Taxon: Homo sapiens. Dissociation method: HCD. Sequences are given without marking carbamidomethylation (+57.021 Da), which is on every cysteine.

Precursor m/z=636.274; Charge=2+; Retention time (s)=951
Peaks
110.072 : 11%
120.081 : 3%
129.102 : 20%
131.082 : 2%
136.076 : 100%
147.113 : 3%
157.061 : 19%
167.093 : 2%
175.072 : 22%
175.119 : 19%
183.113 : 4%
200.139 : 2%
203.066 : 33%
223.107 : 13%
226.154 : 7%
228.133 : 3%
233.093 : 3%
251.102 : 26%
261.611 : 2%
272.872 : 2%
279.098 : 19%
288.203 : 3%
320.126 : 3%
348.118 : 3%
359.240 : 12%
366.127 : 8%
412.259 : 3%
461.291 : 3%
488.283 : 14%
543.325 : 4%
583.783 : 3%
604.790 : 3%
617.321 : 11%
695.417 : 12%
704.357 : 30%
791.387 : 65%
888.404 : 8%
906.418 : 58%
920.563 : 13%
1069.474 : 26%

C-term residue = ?
R = arginine.

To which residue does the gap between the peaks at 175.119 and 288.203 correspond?
The residue mass of leucine or isoleucine (L/I) is 113.084, which matches the gap of 113.084.

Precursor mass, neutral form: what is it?
That works out to 1270.533 Da: (m/z − 1.00728) × 2.

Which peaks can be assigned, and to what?
175.12 is y1+ +R | 288.20 is y2+ +I | 359.24 is y3+ +A | 488.28 is y4+ +E | 617.32 is y5+ +E | 704.36 is y6+ +S | 791.39 is y7+ +S | 906.42 is y8+ +D | 1069.47 is y9+ +Y | 203.07 is b2+ +SD | 366.13 is b3+ +Y | 888.40 is y8-H2O+ | 348.12 is b3-H2O+ | 175.07 is a2+ | 251.10 is int DY-CO | 279.10 is int DY | 136.08 is immonium Y

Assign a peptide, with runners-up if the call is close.
SDYDSSEEAIR, high

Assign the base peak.
Identity of m/z 136.076: immonium Y - the immonium ion of tyrosine.

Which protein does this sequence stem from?
Superkiller complex protein 3 (SKIC3, Q6PGP7), residues 364 to 374.